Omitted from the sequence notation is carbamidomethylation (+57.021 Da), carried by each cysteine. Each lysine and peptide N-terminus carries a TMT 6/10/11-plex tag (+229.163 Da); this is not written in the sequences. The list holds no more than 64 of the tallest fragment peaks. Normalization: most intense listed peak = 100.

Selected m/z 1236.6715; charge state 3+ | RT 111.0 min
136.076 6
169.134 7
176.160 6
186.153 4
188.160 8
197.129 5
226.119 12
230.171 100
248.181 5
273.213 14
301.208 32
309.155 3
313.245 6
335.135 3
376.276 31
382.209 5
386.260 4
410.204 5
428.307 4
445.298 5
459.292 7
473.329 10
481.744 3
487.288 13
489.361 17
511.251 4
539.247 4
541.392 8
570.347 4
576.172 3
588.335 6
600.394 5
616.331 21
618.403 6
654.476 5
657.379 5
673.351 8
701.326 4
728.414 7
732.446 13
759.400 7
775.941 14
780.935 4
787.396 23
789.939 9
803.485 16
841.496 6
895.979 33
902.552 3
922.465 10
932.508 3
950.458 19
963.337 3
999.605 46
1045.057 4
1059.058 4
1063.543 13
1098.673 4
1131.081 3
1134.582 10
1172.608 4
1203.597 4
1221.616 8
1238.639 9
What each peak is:
ion	m/z
Y immonium	136.08
int. VP-CO	169.13
int. VP	197.13
int. PQ	226.12
cleaved tag	230.17
a1	273.21
b1	301.21
int. GNY	335.14
y1	376.28
int. PVAN	382.21
int. SK	445.30
a2	459.29
b2	487.29
y2	489.36
int. PVANE	511.25
int. PDTPQ	539.25
int. KPD	570.35
a3	588.34
y3-H2O	600.39
b3	616.33
y3	618.40
int. SKPD	657.38
b4	673.35
y4	732.45
a5	759.40
b10-H2O 2+	780.94
b5	787.40
b10 2+	789.94
y5	803.49
b12 2+	895.98
y6	902.55
a6	922.47
b6	950.46
y7	999.61
b15 2+	1059.06
b7	1063.54
y8	1098.67
b8	1134.58
b18-H2O 2+	1172.61
b9-H2O	1203.60
b9	1221.62
Hits:
#1 AWEGNYLASKPDTPQTSGTFVPVANELK (prob. 99%)
Modifications: only the fixed ones
Calculated monoisotopic mass: 3706.9815 Da
Precursor mass error: +3.0 ppm
Bond coverage: 20 of 27
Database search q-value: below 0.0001

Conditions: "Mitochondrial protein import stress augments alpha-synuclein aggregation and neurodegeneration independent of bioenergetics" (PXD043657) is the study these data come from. Material from Mus musculus was analysed. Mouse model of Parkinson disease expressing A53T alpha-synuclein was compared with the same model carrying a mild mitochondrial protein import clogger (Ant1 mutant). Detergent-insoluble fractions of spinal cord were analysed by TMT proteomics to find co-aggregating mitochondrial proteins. The protein sample was treated with trypsin for digestion. Analysis was carried out on Orbitrap Fusion Lumos.